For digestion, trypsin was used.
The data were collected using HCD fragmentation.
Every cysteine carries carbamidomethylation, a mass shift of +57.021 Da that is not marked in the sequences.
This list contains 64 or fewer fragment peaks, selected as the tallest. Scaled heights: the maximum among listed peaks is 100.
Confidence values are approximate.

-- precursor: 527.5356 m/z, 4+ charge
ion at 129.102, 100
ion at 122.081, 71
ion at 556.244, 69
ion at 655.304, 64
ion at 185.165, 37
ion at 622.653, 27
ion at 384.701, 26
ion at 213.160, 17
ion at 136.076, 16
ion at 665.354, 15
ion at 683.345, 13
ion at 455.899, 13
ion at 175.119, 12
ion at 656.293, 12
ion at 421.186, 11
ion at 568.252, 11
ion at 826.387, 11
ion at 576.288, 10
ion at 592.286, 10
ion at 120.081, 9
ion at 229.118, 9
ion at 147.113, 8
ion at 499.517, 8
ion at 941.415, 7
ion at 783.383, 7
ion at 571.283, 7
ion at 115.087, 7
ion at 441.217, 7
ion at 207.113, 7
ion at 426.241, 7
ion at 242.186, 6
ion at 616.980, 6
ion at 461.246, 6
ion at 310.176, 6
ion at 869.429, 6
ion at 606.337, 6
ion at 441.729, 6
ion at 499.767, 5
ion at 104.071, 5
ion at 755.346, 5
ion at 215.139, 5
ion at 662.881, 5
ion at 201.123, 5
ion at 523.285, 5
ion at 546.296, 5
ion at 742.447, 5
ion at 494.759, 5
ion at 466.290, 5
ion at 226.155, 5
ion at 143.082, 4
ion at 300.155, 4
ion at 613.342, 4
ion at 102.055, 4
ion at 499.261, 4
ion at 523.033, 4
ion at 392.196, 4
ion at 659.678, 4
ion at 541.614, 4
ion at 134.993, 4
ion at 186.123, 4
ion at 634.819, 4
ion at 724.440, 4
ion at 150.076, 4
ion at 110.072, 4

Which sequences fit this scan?
IKKDKEPKEEVKSFMDR (prob. 99%)

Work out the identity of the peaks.
y(1) (175.119) | y(3) (421.186) | y(4) (568.252) | y(6) (783.383) | y(6)^2 (392.196) | y(7)^2 (441.729) | y(10)^2 (634.819) | y(11)^2 (683.345) | y(11)^3 (455.899) | y(13)^3 (541.614) | y(14)^2 (869.429) | y(15)^3 (622.653) | y(16)^3 (665.354) | b(2) (242.186) | b(6) (742.447) | b(10)^2 (613.342) | b(11)^2 (662.881) | b(6)-H2O (724.440) | parent-H2O^4 (523.033) | parent-NH3^4 (523.285) | immonium E (102.055) | immonium F (120.081)

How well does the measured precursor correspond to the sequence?
Compared with the calculated m/z (527.5359), the error amounts to -0.5 ppm.

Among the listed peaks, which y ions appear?
y1, y3, y4, y6, y7, y10, y11, y13, y14, y15 and y16.

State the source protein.
Caldesmon (CALD1, Q05682), residues 468 to 484.